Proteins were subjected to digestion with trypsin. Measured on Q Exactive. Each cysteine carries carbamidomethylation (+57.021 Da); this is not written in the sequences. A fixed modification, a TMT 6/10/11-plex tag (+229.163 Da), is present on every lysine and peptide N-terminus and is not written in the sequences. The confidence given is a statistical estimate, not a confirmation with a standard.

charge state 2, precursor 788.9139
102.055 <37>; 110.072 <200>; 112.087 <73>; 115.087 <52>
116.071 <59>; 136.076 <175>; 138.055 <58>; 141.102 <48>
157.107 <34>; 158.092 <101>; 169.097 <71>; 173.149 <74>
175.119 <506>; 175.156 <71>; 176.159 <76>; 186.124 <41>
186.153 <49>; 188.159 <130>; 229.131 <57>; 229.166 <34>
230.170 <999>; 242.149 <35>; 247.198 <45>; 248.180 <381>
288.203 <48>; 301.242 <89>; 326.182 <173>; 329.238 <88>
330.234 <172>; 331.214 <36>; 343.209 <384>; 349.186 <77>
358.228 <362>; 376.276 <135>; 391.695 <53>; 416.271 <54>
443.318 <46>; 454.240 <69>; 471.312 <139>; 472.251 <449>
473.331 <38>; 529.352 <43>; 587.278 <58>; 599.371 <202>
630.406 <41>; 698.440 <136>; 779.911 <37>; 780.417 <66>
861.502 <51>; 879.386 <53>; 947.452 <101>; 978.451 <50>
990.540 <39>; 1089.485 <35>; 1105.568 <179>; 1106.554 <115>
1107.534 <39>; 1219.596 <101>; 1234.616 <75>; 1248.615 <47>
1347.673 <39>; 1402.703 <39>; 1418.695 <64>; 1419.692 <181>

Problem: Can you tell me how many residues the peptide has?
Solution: A total of 11 residues.

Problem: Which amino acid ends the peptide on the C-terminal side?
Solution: Arginine, written R.

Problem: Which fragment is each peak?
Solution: 102.055 = imm E, 112.087 = imm R-NH3, 136.076 = imm Y, 141.102 = internal-PA-CO, 157.107 = y1-H2O, 158.092 = y1-NH3, 169.097 = internal-PA, 175.119 = y1, 229.131 = y2-NH3, 230.170 = cleaved tag, 242.149 = internal-IQ, 326.182 = y3-NH3, 330.234 = a1, 343.209 = y3, 358.228 = b1, 443.318 = a2, 454.240 = y4-H2O, 471.312 = b2, 472.251 = y4, 587.278 = y5, 599.371 = b3, 698.440 = b4, 779.911 = prec-H2O++, 780.417 = prec-H2O++ isotope, 861.502 = b5, 879.386 = y7, 978.451 = y8, 990.540 = b6, 1089.485 = y9-NH3, 1105.568 = b7, 1219.596 = y10, 1234.616 = b8, 1402.703 = b10

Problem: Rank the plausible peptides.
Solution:
#1 QIQVYEDEPAR [0.99]

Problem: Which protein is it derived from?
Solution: Interleukin-1 receptor accessory protein (IL1RAP, A0A3Q1MKU4), residues 64 to 74.